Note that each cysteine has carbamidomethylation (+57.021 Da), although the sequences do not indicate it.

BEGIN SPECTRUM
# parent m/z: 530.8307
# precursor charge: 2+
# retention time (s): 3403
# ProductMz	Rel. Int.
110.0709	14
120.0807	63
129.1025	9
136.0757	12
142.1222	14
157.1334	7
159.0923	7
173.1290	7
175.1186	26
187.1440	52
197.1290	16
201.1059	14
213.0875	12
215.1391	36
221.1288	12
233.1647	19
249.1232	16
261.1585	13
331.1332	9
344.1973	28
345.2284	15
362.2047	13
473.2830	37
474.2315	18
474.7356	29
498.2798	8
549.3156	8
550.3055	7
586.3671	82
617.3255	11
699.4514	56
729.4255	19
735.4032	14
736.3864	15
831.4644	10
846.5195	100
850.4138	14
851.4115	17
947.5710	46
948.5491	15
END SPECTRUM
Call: ITFLLQAVR (very strong)
Bond coverage: 7 of 8
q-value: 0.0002
Precursor neutral mass: 1059.647 Da
Order not shown by the fragments: A7-V8
Fragment ions: 175.12 y1; 345.23 y3; 473.28 y4; 586.37 y5; 699.45 y6; 846.52 y7; 947.57 y8; 215.14 b2; 362.20 b3; 197.13 b2-H2O; 344.20 b3-H2O; 187.14 a2; 221.13 internal TF-CO; 233.16 internal FL-CO; 249.12 internal TF; 261.16 internal FL; 120.08 F immonium

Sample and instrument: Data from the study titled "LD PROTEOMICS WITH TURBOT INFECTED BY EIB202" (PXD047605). Organism of origin: Scophthalmus maximus. The digestion used trypsin. Instrument: Q Exactive HF; fragmentation: HCD.